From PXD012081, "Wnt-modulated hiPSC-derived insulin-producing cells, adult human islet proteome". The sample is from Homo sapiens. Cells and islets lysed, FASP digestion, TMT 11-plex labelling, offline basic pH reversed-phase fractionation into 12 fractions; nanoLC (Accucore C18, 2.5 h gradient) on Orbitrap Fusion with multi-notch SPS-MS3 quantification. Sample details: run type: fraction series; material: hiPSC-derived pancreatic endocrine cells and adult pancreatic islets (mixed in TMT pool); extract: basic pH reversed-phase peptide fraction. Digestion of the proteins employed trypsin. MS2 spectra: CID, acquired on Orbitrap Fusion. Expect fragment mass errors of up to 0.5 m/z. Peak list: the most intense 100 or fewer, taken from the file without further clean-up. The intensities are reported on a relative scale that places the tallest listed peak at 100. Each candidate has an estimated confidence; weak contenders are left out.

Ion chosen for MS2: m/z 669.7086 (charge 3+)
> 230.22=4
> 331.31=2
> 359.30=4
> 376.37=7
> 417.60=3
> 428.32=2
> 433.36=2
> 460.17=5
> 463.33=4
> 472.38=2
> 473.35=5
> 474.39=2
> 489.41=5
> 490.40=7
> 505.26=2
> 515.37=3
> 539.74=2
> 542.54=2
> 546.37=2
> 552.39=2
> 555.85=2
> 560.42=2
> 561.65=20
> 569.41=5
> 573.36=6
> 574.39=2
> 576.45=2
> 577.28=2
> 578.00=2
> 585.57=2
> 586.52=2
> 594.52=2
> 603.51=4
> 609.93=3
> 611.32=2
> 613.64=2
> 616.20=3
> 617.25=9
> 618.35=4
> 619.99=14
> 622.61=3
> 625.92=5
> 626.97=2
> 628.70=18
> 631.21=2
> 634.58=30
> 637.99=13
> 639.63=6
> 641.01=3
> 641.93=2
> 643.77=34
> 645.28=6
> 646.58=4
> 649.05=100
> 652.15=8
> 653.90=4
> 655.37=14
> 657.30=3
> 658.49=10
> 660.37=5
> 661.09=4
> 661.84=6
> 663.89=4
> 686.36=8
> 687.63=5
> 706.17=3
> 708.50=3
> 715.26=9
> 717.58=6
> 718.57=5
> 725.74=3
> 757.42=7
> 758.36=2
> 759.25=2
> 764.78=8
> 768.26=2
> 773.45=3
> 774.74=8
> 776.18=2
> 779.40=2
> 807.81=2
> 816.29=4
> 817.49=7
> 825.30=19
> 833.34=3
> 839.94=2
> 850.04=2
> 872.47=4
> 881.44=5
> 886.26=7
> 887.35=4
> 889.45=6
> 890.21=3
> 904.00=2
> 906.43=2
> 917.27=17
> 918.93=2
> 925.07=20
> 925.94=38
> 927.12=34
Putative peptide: [TMT6plex]-ETILAEC[Carbamidomethyl]QGMIK[TMT6plex]R
Conf.: confident
Theoretical neutral mass: 2006.1058 Da
Intensity explained: 16%
Species: Homo sapiens
Neutral mass: 2006.104 Da
Fragment annotation: 359.30 [b1]; 460.17 [b2]; 561.65 [y7(2+)]; 573.36 [b3]; 574.39 [b3 isotope]; 617.25 [y8-NH3(2+) or y8-H2O(2+)]; 658.49 [a4]; 686.36 [b4]; 757.42 [b5]; 758.36 [b5 isotope]; 825.30 [y12(2+)]; 917.27 [b12(2+)]